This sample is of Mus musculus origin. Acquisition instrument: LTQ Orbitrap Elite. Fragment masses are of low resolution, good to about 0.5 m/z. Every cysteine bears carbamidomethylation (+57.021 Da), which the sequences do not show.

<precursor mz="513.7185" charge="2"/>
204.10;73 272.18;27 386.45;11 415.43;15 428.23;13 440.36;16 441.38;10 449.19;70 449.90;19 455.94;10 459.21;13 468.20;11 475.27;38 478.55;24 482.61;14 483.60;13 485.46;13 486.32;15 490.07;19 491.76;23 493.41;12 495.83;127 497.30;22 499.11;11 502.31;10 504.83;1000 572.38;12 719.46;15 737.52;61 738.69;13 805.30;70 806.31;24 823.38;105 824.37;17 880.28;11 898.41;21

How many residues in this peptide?
8 residues.

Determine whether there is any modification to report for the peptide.
No modification to report.

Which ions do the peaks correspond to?
204.10 = y2 +GK, 475.27 = y4 +RD, 737.52 = y6 +FD, 449.19 = y7++ +C, 823.38 = b6, 272.18 = b2-H2O, 805.30 = b6-H2O, 504.83 = prec-H2O++, 738.69 = y6 iso1, 824.37 = b6 iso1

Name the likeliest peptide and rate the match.
1. ECFDRDGK	99%

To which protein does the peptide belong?
Major vault protein (Mvp, Q9EQK5), residues 181 to 188.

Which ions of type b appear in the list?
b6.